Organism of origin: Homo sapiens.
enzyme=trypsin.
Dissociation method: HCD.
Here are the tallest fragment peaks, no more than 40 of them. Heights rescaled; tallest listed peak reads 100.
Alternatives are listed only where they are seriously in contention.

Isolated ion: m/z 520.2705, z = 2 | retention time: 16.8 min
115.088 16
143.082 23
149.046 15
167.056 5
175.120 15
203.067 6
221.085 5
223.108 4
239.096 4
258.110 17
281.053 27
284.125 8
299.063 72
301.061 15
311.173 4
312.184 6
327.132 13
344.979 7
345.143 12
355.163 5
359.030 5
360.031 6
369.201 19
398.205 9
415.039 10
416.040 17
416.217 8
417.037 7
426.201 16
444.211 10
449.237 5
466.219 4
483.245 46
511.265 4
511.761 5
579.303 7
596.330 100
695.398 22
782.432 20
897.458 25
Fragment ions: {"y1": 175.120, "y3": 369.201, "y4": 483.245, "y5": 596.330, "y6": 695.398, "y7": 782.432, "y8": 897.458, "y8(2+)": 449.237, "b2": 143.082, "b3": 258.110, "b4": 345.143, "b5": 444.211, "y4-17": 466.219, "y5-17": 579.303, "b4-18": 327.132, "b5-18": 426.201, "a2": 115.088, "a5": 416.217, "prec-18(2+)": 511.265, "prec-17(2+)": 511.761, "int. DS": 203.067}
Leading candidate: AADSVLNGHR [99%]
Mods: none
Intensity explained: 63%
Bond coverage: 7 of 9
Protein's organism: Homo sapiens
Observed mass: 1038.526 Da
Order taken from the database: G8-H9